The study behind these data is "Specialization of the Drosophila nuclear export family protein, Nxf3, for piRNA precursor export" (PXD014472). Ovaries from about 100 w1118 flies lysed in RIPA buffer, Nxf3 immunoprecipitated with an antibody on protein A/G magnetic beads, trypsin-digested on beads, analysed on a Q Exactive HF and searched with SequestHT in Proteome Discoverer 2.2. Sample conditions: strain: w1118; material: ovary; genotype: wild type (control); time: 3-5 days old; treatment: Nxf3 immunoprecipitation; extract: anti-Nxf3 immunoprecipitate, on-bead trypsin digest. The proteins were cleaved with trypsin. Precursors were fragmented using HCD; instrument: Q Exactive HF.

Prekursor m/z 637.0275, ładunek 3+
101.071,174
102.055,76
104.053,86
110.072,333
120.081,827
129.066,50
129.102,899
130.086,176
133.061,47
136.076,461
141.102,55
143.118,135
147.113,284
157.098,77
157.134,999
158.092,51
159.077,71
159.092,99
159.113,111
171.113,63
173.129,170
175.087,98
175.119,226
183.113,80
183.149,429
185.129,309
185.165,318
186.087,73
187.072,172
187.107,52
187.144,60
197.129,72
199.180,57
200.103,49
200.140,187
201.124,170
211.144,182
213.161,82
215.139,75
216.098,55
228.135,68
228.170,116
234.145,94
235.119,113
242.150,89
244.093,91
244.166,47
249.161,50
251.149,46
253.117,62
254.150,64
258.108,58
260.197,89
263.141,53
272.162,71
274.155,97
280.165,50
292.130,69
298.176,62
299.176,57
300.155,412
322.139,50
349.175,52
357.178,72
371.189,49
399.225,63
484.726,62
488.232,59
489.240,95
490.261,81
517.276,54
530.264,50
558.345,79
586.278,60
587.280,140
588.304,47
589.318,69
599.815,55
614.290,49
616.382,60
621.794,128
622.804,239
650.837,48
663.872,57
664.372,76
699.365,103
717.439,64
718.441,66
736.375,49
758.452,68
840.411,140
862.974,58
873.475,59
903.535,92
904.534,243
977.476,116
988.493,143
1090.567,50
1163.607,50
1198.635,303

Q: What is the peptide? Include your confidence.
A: AIGEIVKPIN[Deamidated]DAAQEVIK 0.98

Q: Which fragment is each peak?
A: 157.134 = a2 | 129.102 = y1-H2O | 300.155 = IGE internal | 185.129 = b2 | 1198.635 = y11 | 147.113 = y1 | 130.086 = y1-NH3 | 101.071 = Q immonium | 988.493 = y9 | 242.150 = b3 | 260.197 = y2 | 102.055 = E immonium | 664.372 = y12²⁺+i | 357.178 = QEV internal | 758.452 = y7 | 399.225 = GEIV internal | 873.475 = y8 | 862.974 = y16²⁺ | 258.108 = DAA internal | 663.872 = y12²⁺ | 599.815 = y11²⁺ | 371.189 = b4

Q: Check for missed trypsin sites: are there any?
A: The peptide contains none.

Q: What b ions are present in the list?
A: b2, b3 and b4.